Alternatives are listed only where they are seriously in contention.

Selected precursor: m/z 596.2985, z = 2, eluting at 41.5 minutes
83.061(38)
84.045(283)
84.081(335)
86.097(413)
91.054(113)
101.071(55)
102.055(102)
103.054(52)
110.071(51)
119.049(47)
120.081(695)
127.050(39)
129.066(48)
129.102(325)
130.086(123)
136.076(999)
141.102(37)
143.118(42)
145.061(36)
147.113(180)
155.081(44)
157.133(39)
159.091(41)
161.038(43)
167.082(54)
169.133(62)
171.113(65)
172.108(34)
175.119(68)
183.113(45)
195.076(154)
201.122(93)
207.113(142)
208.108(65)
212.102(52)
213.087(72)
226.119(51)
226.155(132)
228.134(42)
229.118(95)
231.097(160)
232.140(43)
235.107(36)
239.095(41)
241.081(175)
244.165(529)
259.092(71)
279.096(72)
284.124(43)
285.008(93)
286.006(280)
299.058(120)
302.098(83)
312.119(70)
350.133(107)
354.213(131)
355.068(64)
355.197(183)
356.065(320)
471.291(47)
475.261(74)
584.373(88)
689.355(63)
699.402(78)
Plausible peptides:
* EEAYDLVQPK, probability 99%
Formula: C53H82N12O19 | Intensity explained: 55% | Bond coverage: 6 of 9 | Source protein: Adenylosuccinate lyase (purB, A0A0B6ANR6) | Protein positions: 369-378 | Protein's organism: Priestia megaterium | Neutral mass: 1190.582 Da | Residues the ladder does not order: A3-Y4, V7-Q8
Fragment assignments: 84.045 Imm-E-H2O, 84.081 Imm-K-NH3, 86.097 Imm-L/I, 101.071 Imm-Q, 102.055 a1, 129.102 y1-H2O, 130.086 y1-NH3, 136.076 Imm-Y, 147.113 y1, 226.155 y2-H2O, 231.097 a2, 241.081 b2-H2O, 244.165 y2, 259.092 b2, 312.119 b3-H2O, 350.133 internal-AYD, 354.213 y3-H2O, 355.197 y3-NH3, 471.291 y4, 584.373 y5, 699.402 y6

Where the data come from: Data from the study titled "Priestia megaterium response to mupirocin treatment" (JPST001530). Material from Priestia megaterium NBRC 15308 = ATCC 14581 was analysed. Sample details: strain: NBRC 15308 (ATCC 14581). The proteins underwent trypsin digestion. The measurements were made on Q Exactive.